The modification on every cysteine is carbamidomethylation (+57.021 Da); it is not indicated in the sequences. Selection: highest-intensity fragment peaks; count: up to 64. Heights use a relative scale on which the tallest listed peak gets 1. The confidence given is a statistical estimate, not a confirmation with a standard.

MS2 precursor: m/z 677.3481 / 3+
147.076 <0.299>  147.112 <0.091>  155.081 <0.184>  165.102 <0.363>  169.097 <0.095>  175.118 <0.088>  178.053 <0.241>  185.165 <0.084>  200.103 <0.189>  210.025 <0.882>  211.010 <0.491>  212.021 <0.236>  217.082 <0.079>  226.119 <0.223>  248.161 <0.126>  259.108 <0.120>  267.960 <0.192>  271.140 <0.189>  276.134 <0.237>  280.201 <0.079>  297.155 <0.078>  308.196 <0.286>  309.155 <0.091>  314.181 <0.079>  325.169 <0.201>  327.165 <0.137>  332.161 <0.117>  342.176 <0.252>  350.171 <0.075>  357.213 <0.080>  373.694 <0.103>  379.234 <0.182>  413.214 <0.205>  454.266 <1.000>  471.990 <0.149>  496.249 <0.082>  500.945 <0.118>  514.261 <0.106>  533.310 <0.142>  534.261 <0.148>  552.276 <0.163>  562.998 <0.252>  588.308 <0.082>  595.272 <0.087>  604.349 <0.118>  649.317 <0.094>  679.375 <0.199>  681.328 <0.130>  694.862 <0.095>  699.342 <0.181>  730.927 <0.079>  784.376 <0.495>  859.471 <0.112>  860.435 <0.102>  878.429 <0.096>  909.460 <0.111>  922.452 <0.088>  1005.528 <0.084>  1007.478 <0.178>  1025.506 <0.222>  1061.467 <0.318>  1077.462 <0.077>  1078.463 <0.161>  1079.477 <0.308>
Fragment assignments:
| m/z | ion |
|---|---|
| 147.076 | y_2 |
| 357.213 | y_4 |
| 454.266 | y_5 |
| 679.375 | y_8 |
| 1005.528 | y_12 |
| 200.103 | b_3 |
| 271.140 | b_4 |
| 342.176 | b_5 |
| 413.214 | b_6 |
| 514.261 | b_7 |
| 699.342 | b_9 |
| 1025.506 | b_13 |
| 496.249 | b_7-18 |
| 681.328 | b_9-18 |
| 314.181 | a_5 |
| 226.119 | int(PAG) |
| 297.155 | int(APAG) |
| 308.196 | int(PPL) |
| 327.165 | int(PGTA) |
| 379.234 | int(APPL) |
| 533.310 | int(PGAPPL) |
Matches:
1) GAAAAATGQPGTAPAGTPGAPPLAG 90%
Calculated monoisotopic mass: 2029.0229 Da
Matched intensity: 36%
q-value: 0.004
Source protein: Transcription intermediary factor 1-beta (TRIM28, Q13263)
Species: Homo sapiens
Measured neutral mass: 2029.022 Da
Residues whose order the peaks leave open: G1-A3, G8-Q9, P10-A13, P14-T17, P18-A20, P22-L23, A24-G25

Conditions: The sample was sourced from Homo sapiens. Conditions of this sample: strain: HEK293T; material: cells; genotype: FLAG-KAP1 overexpression. The digest was prepared with trypsin. Which instrument and fragmentation? Q Exactive and HCD.